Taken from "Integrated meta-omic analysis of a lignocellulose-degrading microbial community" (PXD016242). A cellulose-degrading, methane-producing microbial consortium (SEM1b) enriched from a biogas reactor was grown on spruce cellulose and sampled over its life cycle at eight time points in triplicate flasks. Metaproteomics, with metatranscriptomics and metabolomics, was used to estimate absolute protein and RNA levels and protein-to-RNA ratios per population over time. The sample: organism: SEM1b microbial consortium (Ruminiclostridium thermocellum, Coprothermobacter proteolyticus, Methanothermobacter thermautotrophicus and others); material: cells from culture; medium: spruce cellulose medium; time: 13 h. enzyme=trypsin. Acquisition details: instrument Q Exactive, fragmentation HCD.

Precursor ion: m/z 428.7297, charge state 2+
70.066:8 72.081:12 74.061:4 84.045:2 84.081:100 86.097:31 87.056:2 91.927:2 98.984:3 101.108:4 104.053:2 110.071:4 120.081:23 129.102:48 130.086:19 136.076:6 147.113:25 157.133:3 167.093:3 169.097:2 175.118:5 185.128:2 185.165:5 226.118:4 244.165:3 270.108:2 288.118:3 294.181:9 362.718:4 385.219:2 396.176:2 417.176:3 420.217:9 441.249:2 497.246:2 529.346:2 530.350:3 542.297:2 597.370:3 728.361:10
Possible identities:
1. KGETFFK (prob. 90%)
PTMs: none; Chemical formula: C41H61N9O11; Backbone bonds with an ion: 5 of 6; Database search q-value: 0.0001; Source protein: Glycosyl transferase family 2 (Cthe_3094, A3DK10); Position in protein: 128-134; Neutral mass: 855.445 Da
Ions assigned:
84.081 immonium K-NH3
129.102 y1-H2O
147.113 y1
120.081 immonium F
130.086 y1-NH3
728.361 y6
294.181 y2
420.217 p-NH3++
74.061 immonium T
101.108 a1
288.118 int GET
169.097 b2-NH3
542.297 y4
441.249 y3
84.045 immonium E-H2O
270.108 int GET-H2O